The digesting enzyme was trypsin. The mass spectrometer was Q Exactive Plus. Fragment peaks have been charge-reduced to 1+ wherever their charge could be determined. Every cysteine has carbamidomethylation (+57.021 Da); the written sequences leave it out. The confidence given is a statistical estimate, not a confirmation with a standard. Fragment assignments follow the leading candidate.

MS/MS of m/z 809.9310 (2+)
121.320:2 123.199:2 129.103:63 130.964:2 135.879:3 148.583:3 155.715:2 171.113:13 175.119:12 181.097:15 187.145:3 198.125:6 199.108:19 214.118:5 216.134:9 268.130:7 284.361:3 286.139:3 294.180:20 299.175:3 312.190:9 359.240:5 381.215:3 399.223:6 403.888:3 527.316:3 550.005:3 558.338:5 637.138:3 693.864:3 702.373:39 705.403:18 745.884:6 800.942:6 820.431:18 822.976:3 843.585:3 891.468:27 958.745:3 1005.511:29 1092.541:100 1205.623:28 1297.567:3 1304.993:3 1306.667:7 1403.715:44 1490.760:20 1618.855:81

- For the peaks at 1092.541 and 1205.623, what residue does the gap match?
  Observed difference: 113.082. Matching residue: leucine or isoleucine (L/I). Residue mass: 113.084.

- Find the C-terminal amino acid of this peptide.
  Arginine (R)

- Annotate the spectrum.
  1092.54 (y10), 1618.86 (p), 1403.72 (y13), 702.37 (y13++), 1005.51 (y9), 1205.62 (y11), 891.47 (y8), 294.18 (int(PTI-H2O)), 1490.76 (y14), 199.11 (b2-NH3), 820.43 (y7), 705.40 (y6), 175.12 (y1), 312.19 (int(PTI)), 216.13 (b2), 1306.67 (y12), 268.13 (int(SPT-H2O)), 745.88 (y14++), 198.13 (b2-H2O), 399.22 (int(SPTI)), 359.24 (y3), 558.34 (y5), 527.32 (b5), 286.14 (int(SPT))

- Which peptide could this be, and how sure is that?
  {"KSPTISNADFAQALR": "99%"}

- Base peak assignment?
  m/z 1092.541: y10, the last 10 residues (SNADFAQALR), charge 1+.